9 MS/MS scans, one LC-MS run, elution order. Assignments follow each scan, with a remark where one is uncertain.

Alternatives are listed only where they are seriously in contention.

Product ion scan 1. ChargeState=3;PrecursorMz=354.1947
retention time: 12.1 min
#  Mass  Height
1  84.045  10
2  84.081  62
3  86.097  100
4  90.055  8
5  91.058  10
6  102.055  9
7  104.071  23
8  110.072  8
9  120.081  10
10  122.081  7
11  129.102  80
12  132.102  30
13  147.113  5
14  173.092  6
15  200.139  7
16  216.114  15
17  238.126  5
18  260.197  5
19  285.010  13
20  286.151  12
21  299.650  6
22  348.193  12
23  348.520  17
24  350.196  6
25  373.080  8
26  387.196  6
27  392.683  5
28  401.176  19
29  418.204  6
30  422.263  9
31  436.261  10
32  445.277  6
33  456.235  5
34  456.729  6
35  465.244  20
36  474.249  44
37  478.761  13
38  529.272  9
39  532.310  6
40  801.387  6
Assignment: REDKSNAKL
Certainty: 0.90
Modifications: none
Calculated monoisotopic mass: 1059.5673 Da
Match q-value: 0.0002
Neutral mass: 1059.562 Da
Assigned peaks: Imm-E-H2O 84.045, Imm-K-NH3 84.081, Imm-L/I 86.097, Imm-E 102.055, y1 132.102, int AK 200.139, y2 260.197, b2 286.151, b5-H2O++ 299.650, p-H2O+++ 348.193, p-NH3+++ 348.520, b7-NH3++ 392.683, b3 401.176, y4 445.277, b8-H2O++ 456.235, b8-NH3++ 456.729, b8++ 465.244, b4 529.272, y5 532.310, b7 801.387

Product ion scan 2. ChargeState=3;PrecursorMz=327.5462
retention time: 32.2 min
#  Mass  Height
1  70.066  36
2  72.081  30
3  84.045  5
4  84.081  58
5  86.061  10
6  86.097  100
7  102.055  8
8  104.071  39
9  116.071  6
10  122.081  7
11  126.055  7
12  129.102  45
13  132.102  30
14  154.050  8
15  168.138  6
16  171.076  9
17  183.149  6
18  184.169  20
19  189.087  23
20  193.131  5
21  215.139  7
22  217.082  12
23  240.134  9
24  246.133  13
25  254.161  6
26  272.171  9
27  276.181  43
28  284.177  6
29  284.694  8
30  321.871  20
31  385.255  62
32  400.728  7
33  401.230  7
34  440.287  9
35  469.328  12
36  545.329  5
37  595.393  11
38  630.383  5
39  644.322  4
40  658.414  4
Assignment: KEKPLPRL
Certainty: 0.90
Modifications: none
Calculated monoisotopic mass: 979.6179 Da
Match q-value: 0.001
Neutral mass: 979.617 Da
Assigned peaks: Imm-P 70.066, Imm-E-H2O 84.045, Imm-K-NH3 84.081, Imm-L/I 86.097, Imm-E 102.055, y1 132.102, y3++ 193.131, b2-H2O 240.134, p-NH3+++ 321.871, y3 385.255, y5 595.393

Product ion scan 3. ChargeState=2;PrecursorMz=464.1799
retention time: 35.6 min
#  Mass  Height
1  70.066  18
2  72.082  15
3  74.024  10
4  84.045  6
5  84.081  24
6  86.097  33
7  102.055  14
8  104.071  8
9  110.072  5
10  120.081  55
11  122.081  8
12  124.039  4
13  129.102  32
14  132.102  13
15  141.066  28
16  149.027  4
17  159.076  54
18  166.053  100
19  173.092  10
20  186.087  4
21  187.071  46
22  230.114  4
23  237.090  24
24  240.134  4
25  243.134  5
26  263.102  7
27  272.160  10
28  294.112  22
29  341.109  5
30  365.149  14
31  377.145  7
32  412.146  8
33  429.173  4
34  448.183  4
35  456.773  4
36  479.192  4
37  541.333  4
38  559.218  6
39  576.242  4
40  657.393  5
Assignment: GEFDNAGAM[Oxidation]
Certainty: 0.99
Modifications: oxidation on M9
Calculated monoisotopic mass: 926.3440 Da
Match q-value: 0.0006
Neutral mass: 926.345 Da
Assigned peaks: Imm-E-H2O 84.045, Imm-E 102.055, Imm-F 120.081, a2 159.076, y1 166.053, y2-CH4SO 173.092, int NA 186.087, b2 187.071, y3-CH4SO 230.114, y2 237.090, int FD 263.102, y3 294.112, y4 365.149, int FDN 377.145, int FDNA 448.183, y5 479.192

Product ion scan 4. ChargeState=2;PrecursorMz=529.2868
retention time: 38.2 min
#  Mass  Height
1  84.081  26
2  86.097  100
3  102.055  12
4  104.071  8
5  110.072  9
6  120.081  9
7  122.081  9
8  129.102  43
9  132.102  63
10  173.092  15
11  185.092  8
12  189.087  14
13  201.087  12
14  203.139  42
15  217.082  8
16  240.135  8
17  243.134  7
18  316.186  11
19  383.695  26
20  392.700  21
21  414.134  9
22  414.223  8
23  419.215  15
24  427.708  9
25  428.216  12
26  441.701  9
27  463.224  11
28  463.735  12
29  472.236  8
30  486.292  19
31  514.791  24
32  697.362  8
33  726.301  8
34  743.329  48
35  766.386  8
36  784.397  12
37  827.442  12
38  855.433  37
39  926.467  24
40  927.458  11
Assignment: TERPVNSAAL
Certainty: 0.90
Modifications: none
Calculated monoisotopic mass: 1056.5564 Da
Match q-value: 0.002
Neutral mass: 1056.559 Da
Assigned peaks: Imm-L/I 86.097, Imm-E 102.055, y1 132.102, y2 203.139, b7-H2O++ 383.695, b7++ 392.700, b8-H2O++ 419.215, b8++ 428.216, b9++ 463.735, b6 697.362, b7-H2O 766.386, b7 784.397, b8 855.433, b9 926.467

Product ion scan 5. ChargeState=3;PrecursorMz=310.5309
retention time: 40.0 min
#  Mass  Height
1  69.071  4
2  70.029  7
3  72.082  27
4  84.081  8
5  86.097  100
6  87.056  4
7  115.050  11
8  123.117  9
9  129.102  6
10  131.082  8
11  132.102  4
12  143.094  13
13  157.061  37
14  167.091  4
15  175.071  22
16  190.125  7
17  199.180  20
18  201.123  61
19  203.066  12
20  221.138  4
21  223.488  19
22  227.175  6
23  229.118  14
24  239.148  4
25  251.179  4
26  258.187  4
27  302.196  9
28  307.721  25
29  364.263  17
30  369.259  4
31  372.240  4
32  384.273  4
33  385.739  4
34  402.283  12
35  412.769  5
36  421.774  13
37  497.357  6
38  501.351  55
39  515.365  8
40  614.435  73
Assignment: SDILVRKV
Certainty: 0.99
Modifications: none
Calculated monoisotopic mass: 928.5706 Da
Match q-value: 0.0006
Neutral mass: 928.571 Da
Assigned peaks: Imm-V 72.082, Imm-K-NH3 84.081, Imm-L/I 86.097, a2 175.071, int IL-CO 199.180, int DI-CO 201.123, b2 203.066, int IL 227.175, int DI 229.118, y4++ 251.179, y5++ 307.721, y6++ 364.263, int LVR 369.259, y3-H2O 384.273, y3 402.283, y7-H2O++ 412.769, y7++ 421.774, int LVRK 497.357, y4 501.351, y5 614.435

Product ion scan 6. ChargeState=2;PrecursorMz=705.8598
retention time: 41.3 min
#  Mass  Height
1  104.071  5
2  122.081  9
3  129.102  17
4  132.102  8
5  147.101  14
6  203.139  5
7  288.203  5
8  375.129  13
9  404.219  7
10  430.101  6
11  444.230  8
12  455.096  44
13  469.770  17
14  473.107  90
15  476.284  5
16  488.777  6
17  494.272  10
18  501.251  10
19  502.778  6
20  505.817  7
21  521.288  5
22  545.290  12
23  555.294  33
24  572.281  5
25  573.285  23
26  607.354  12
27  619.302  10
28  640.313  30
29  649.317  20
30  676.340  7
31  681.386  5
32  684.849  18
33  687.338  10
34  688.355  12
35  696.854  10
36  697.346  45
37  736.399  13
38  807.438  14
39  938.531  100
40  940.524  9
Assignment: REYRPEYERL
Certainty: 0.60
Neutral mass: 1409.705 Da
Assigned peaks: y1 132.102, y2 288.203, y9-NH3++ 619.302, b9++ 640.313, p-H2O++ 696.854, p-NH3++ 697.346

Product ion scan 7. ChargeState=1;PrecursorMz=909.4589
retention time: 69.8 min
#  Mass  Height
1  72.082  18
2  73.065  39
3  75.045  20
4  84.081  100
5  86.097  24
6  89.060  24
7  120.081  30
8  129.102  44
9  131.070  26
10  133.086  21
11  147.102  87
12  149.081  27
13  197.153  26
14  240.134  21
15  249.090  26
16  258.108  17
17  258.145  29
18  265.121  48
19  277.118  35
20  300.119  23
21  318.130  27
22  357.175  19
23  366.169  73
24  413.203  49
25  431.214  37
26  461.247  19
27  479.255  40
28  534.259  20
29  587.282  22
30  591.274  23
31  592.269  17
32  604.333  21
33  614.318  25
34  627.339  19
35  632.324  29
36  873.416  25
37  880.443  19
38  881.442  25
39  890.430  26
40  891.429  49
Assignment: SETILTM[Oxidation]V
Certainty: 0.99
Modifications: oxidation on M7
Calculated monoisotopic mass: 908.4525 Da
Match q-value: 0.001
Neutral mass: 908.452 Da
Assigned peaks: Imm-V 72.082, Imm-L/I 86.097, y2 265.121, b3 318.130, y3 366.169, b4-H2O 413.203, b4 431.214, y4-H2O 461.247, y4 479.255, b6-H2O 627.339

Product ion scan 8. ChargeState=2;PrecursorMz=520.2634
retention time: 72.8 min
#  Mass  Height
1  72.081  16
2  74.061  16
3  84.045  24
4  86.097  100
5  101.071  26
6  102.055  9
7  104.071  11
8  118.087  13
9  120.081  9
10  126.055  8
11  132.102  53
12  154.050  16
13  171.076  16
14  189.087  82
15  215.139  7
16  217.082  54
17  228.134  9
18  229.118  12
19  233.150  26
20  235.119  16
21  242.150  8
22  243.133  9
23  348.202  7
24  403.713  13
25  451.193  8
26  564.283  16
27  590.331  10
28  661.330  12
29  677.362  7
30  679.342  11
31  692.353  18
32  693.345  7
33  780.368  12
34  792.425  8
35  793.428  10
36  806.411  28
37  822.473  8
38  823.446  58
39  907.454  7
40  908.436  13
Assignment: SEPRYFQL
Certainty: 0.90
Modifications: none
Calculated monoisotopic mass: 1038.5134 Da
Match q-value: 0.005
Neutral mass: 1038.512 Da
Assigned peaks: Imm-E-H2O 84.045, Imm-L/I 86.097, Imm-Q 101.071, Imm-E 102.055, Imm-F 120.081, y1 132.102, a2 189.087, b2 217.082, y2-H2O 242.150, y2-NH3 243.133, y6-NH3++ 403.713, int PRYFQ 692.353, b6 780.368, y6 823.446

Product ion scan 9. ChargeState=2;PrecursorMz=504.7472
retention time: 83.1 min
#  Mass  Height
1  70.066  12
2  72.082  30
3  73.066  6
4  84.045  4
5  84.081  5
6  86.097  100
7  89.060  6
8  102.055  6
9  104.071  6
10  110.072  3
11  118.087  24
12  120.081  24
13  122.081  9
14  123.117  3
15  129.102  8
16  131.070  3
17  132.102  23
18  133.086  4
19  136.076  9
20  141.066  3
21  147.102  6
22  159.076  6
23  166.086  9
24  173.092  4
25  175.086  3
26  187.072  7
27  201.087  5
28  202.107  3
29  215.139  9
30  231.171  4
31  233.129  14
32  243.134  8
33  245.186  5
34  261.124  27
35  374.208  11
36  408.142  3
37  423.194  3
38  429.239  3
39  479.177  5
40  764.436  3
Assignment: GEIDYEAIV
Certainty: 0.85
Modifications: none
Calculated monoisotopic mass: 1007.4811 Da
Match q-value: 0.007
Neutral mass: 1007.480 Da
Assigned peaks: Imm-V 72.082, Imm-E-H2O 84.045, Imm-L/I 86.097, Imm-E 102.055, y1 118.087, Imm-Y 136.076, a2 159.076, int EA-CO 173.092, b2 187.072, int EA 201.087, int EI-CO 215.139, y2 231.171, int EI 243.134, int DYE 408.142, int DYEA 479.177

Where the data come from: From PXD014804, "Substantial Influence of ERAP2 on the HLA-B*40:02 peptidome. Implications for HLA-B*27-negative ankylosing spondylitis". In terms of species, the sample is from Homo sapiens. HLA class I peptides immunopurified from 1x10^9 cells with W6/32 antibody, eluted with 1% TFA, 5 kDa filtered; Reprosil C18-Aqua capillary column, 180 min 7-40% acetonitrile gradient, Q Exactive Plus data-dependent MS/MS. Sample details: strain: HMy2.C1R transfected with HLA-B*40:02; material: B lymphoblastoid cells; extract: HLA class I-bound peptides (W6/32 immunoaffinity, acid elution). Proteolytic digestion was not part of the sample preparation. Acquired with HCD fragmentation.